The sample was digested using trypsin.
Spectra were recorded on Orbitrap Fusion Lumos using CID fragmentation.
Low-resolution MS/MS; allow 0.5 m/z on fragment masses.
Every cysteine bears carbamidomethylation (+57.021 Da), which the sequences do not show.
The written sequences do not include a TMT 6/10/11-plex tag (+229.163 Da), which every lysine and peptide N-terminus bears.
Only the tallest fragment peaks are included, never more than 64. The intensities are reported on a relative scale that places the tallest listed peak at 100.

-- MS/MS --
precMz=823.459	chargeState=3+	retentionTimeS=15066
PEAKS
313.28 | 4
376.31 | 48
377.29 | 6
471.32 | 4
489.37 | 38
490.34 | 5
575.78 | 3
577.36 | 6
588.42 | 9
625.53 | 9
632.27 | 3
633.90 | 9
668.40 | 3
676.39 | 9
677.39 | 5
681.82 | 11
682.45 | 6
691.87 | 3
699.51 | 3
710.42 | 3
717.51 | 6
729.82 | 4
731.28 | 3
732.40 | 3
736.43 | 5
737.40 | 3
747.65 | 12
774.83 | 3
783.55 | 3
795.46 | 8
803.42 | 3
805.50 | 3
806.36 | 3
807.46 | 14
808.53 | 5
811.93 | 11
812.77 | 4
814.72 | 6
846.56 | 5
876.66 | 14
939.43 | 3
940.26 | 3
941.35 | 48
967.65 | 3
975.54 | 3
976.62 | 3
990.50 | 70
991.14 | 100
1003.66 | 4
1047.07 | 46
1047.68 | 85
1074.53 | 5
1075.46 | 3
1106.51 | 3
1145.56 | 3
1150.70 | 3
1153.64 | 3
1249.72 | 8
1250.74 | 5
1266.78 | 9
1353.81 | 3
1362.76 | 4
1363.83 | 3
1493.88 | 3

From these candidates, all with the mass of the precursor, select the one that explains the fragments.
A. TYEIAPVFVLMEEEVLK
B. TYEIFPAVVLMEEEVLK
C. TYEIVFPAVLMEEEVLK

Candidate A: TYEIAPVFVLMEEEVLK.

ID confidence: near certain
Peak identities: y1 376.31; y1 M+1 377.29; y2-H2O 471.32; y2 489.37; y2 M+1 490.34; y3 588.42; b9²⁺ 625.53; b10²⁺ 681.82; y4-H2O 699.51; y4 717.51; b4 736.43; b4 M+1 737.40; b11²⁺ 747.65; b5 807.46; b5 M+1 808.53; b12²⁺ 811.93; y5 846.56; b13²⁺ 876.66; b14²⁺ 941.35; y6 975.54; b15²⁺ 990.50; b7 1003.66; b16²⁺ 1047.07; y7 1106.51; b8 1150.70; b9 1249.72; b9 M+1 1250.74; b10 1362.76; b10 M+1 1363.83; b11 1493.88